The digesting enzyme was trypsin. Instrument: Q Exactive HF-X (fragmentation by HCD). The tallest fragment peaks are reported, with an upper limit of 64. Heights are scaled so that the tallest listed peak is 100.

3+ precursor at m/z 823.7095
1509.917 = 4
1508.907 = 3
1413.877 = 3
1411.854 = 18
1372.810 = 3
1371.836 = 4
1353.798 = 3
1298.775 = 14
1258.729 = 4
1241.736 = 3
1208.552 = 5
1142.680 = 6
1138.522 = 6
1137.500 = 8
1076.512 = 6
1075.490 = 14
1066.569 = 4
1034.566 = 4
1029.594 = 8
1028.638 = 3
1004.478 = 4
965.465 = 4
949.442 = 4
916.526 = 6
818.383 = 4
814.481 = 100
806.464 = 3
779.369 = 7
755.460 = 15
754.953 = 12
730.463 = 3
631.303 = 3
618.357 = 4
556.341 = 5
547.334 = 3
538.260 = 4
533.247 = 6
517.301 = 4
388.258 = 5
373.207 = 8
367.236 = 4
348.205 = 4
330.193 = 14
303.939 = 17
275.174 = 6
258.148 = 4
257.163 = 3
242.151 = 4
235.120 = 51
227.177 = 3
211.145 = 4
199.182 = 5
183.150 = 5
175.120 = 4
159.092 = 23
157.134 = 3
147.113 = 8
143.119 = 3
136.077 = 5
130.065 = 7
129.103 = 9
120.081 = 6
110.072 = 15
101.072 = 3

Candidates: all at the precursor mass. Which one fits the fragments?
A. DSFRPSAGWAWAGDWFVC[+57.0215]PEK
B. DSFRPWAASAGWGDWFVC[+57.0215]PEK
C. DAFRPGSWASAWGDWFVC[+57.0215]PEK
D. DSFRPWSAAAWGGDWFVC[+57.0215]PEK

It is A, DSFRPSAGWAWAGDWFVC[+57.0215]PEK. Matched b and y fragment ions: 12 for A, 6 for B, 8 for C and 6 for D.

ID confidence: 99%
Annotation:
147.113	y1
373.207	y3
533.247	y4
779.369	y6
965.465	y7
1137.500	y9
1208.552	y10
818.383	b8
1004.478	b9
1075.490	b10
538.260	b10 2+
631.303	b11 2+
129.103	y1-H2O
258.148	y2-H2O
120.081	imm F
159.092	imm W
Probably mixed in: HPIGVLLNAITELQK (2+), giving b2 235.120, y2 275.174, b3 348.205, y3 388.258, y4 517.301, b7 730.463, b10 1028.638, y9 1029.594, y10 1142.680, b12 1258.729, y12 1298.775, y13 1411.854, y14 1508.907